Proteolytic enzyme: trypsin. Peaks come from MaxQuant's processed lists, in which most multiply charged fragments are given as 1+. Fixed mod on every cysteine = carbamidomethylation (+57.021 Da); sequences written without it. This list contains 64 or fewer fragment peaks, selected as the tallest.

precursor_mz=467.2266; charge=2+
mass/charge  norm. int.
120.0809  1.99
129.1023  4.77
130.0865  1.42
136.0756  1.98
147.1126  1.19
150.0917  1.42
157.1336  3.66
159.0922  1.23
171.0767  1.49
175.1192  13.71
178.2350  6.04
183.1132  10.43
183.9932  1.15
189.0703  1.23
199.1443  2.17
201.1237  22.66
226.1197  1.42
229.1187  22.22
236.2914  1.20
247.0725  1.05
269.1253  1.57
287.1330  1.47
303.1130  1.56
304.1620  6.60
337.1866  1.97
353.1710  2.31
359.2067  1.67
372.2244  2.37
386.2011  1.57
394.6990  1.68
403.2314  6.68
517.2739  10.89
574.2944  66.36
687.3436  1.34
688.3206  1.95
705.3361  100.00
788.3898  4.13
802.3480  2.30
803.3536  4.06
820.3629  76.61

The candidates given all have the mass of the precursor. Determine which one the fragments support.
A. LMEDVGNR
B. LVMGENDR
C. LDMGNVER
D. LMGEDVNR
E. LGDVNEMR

It's C: LDMGNVER. b and y ion matches: 2 for A, 2 for B, 9 for C, 2 for D and 2 for E.

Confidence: 99%
Fragment assignments: y1 = 175.12, y2 = 304.16, y3 = 403.23, y4 = 517.27, y5 = 574.29, y6 = 705.34, y6²⁺ = 353.17, y7 = 820.36, b2 = 229.12, y2-NH3 = 287.13, y3-NH3 = 386.20, y7-H2O = 802.35, a2 = 201.12, int MG = 189.07, int MGN = 303.11